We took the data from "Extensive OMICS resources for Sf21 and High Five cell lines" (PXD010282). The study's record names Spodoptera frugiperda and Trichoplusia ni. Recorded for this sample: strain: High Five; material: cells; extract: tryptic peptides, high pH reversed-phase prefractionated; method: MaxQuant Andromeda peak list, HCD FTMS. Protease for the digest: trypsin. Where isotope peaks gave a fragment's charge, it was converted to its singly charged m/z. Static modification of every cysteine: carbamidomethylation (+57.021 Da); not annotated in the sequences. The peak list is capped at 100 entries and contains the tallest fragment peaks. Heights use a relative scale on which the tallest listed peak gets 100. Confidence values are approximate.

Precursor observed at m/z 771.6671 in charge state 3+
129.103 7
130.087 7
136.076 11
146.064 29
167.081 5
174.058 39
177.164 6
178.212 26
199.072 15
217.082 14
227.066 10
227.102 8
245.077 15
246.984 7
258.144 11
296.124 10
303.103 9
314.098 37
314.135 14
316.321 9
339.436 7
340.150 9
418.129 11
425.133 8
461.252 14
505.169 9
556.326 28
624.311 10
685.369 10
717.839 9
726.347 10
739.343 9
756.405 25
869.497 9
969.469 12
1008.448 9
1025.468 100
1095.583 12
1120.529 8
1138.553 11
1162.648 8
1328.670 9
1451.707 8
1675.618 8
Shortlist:
  (+42.01)-MEDSELDPSELGTQDYWQK, 99%
Mods: acetylation on the N-terminus
Formula: C99H145N23O39S
Monoisotopic mass: 2311.9791 Da
Share of listed intensity explained: 62%
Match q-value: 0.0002
From protein: Protein-lysine N-methyltransferase LOC113508940 (LOC113508940, A0A7E5X5C5)
Protein positions: 1-19
Taxon: Trichoplusia ni
Precursor neutral mass: 2311.979 Da
Residues the ladder does not order: E5-D7, P8-E10, G12-Q14, W17-K19
Fragment matches:
  129.103 y1-H2O
  130.087 y1-NH3
  136.076 Y immonium
  146.064 a1
  174.058 b1
  199.072 SE-H2O internal
  217.082 SE internal
  227.066 ED-H2O internal
  245.077 ED internal
  258.144 y2-NH3
  296.124 PSE-H2O internal
  303.103 b2
  314.135 PSE internal
  418.129 b3
  461.252 y3
  505.169 b4
  624.311 y4
  717.839 y12-NH3 2+
  726.347 y12 2+
  739.343 y5
  1008.448 y8-NH3
  1025.468 y8
  1120.529 y9-H2O
  1138.553 y9
  1451.707 y12